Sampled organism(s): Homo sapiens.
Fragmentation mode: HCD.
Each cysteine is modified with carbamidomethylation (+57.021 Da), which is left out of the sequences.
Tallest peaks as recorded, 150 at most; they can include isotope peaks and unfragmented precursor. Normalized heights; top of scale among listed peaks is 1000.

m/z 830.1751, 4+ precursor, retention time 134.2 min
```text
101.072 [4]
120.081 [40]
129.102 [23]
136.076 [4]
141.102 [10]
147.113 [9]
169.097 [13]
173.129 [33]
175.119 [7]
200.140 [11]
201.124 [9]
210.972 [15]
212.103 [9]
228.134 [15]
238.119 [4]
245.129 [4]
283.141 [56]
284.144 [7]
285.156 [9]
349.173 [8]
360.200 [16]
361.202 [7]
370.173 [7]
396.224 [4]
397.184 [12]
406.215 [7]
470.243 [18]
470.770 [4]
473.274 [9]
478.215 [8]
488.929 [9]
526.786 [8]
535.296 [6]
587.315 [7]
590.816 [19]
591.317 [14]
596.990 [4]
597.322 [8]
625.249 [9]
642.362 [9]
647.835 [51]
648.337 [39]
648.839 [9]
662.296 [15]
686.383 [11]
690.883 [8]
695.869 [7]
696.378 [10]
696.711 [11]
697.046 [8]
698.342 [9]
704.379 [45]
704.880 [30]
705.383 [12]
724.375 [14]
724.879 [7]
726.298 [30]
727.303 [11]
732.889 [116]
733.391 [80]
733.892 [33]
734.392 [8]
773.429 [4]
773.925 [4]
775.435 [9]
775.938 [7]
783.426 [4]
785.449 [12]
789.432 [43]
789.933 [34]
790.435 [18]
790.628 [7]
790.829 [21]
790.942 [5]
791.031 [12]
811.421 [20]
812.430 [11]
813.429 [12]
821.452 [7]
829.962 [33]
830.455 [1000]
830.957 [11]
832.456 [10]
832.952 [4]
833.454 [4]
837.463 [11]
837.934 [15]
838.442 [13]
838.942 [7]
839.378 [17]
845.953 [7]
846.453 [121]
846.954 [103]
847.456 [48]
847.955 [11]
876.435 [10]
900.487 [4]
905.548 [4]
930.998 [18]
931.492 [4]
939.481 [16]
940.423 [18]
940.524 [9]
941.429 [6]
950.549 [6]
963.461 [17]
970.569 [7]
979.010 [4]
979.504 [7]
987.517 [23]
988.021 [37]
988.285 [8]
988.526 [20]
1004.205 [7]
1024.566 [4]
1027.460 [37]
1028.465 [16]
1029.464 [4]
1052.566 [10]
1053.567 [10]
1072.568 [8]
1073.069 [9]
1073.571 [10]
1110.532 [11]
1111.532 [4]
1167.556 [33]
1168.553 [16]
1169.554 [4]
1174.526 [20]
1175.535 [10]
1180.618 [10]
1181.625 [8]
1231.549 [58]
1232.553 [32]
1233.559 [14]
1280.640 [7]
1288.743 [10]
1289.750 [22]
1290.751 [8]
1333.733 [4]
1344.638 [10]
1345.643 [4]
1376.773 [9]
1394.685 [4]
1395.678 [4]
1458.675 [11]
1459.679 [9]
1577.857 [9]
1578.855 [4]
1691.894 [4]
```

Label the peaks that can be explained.
147.113 y1, 349.173 y3, 478.215 y4, 625.249 y5, 726.298 y6, 839.378 y7, 940.423 y8, 1027.460 y9, 1174.526 y10, 1231.549 y11, 1344.638 y12, 1458.675 y13, 698.342 b5, 811.421 b6, 406.215 b6²⁺, 939.481 b7, 470.243 b7²⁺, 1052.566 b8, 526.786 b8²⁺, 1180.618 b9, 590.816 b9²⁺, 647.835 b10²⁺, 704.379 b11²⁺, 732.889 b12²⁺, 488.929 b12³⁺, 1577.857 b13, 789.432 b13²⁺, 1691.894 b14, 846.453 b14²⁺, 596.990 b15³⁺, 987.517 b17²⁺, 696.378 b18³⁺, 1072.568 b19²⁺, 129.102 y1-H2O, 662.296 y6-CH4SO, 876.435 y8-CH4SO, 963.461 y9-CH4SO, 1110.532 y10-CH4SO, 1167.556 y11-CH4SO, 1280.640 y12-CH4SO, 1394.685 y13-CH4SO, 695.869 b11-NH3²⁺, 724.375 b12-NH3²⁺, 837.934 b14-NH3²⁺, 979.010 b17-NH3²⁺, 783.426 a6, 1024.566 a8, 141.102 int. PA-CO, 169.097 int. PA, 200.140 int. NL-CO, 212.103 int. NP, 228.134 int. NL, 283.141 int. NPA, 285.156 int. NLG, 396.224 int. INPA, 397.184 int. NPAN, 101.072 imm Q, 120.081 imm F, 284.144 int. NPA iso1, 591.317 b9²⁺ iso1, 597.322 b15³⁺ iso1, 648.337 b10²⁺ iso1, 648.839 b10²⁺ iso2, 696.711 b18³⁺ iso1, 697.046 b18³⁺ iso2, 704.880 b11²⁺ iso1, 705.383 b11²⁺ iso2, 724.879 b12-NH3²⁺ iso1, 727.303 y6 iso1, 733.391 b12²⁺ iso1, 733.892 b12²⁺ iso2, 734.392 b12²⁺ iso3, 789.933 b13²⁺ iso1, 790.435 b13²⁺ iso2, 790.942 b13²⁺ iso3, 812.430 b6 iso1, 838.442 b14-NH3²⁺ iso1, 838.942 b14-NH3²⁺ iso2, 846.954 b14²⁺ iso1, 847.456 b14²⁺ iso2, 847.955 b14²⁺ iso3, 941.429 y8 iso1, 979.504 b17-NH3²⁺ iso1, 988.021 b17²⁺ iso1, 988.526 b17²⁺ iso2, 1028.465 y9 iso1, 1029.464 y9 iso2, 1053.567 b8 iso1, 1073.069 b19²⁺ iso1, 1073.571 b19²⁺ iso2, 1111.532 y10-CH4SO iso1, 1168.553 y11-CH4SO iso1, 1169.554 y11-CH4SO iso2, 1175.535 y10 iso1, 1181.625 b9 iso1, 1232.553 y11 iso1, 1233.559 y11 iso2, 1345.643 y12 iso1, 1395.678 y13-CH4SO iso1, 1459.679 y13 iso1, 1578.855 b13 iso1

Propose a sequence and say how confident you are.
RFQEHLQLQNLGINPANIGFSTLTM(+15.99)ESDK
Confidence: very strong

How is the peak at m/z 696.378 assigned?
What appears at m/z 696.378 is b18³⁺, namely the first 18 residues (RFQEHLQLQNLGINPANI), charge 3+.

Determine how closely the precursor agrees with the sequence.
Error +6.1 ppm vs. calculated m/z 830.1700.

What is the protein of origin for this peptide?
Clathrin heavy chain 1 (CLTC, Q00610), residues 8 to 36.